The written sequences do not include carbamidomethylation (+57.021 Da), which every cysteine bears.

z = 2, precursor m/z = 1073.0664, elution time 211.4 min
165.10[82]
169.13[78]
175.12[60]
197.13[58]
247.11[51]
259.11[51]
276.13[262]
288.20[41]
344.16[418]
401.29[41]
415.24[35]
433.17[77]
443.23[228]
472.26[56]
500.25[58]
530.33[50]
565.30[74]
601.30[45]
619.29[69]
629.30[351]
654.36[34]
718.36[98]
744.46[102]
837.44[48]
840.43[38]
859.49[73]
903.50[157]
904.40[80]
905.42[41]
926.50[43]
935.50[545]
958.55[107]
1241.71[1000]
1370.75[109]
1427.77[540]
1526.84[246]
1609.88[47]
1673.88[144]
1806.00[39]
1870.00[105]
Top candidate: FQPVM[Oxidation]VGEPSVVDT[Formyl]IEILK (confidence 0.30)
Precursor neutral mass: 2144.118 Da
Annotated peaks:
- y6, 744.46
- y7 +D, 859.49
- y8 +V, 958.55
- y11 +PSV, 1241.71
- y12 +E, 1370.75
- y13 +G, 1427.77
- y14 +V, 1526.84
- y15 +M[Oxidation], 1673.88
- y15^2+, 837.44
- y17 +PV, 1870.00
- y17^2+, 935.50
- b2 +FQ, 276.13
- b4 +PV, 472.26
- b5 +M[Oxidation], 619.29
- b6 +V, 718.36
- y15-CH4SO, 1609.88
- y17-CH4SO, 1806.00
- y17-CH4SO^2+, 903.50
- y17-H2O^2+, 926.50
- b2-NH3, 259.11
- b6-CH4SO, 654.36
- b8-CH4SO, 840.43
- int PV-CO, 169.13
- int PV, 197.13
- int VM[Oxidation], 247.11
- int PVM[Oxidation], 344.16
- int M[Oxidation]VGE, 433.17
- int PVM[Oxidation]V, 443.23
- int PVM[Oxidation]VG, 500.25

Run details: The sample: organism: Synechococcus; treatment: cyanophage infection. The protein sample was treated with trypsin for digestion. Spectra were recorded on Q Exactive using HCD fragmentation.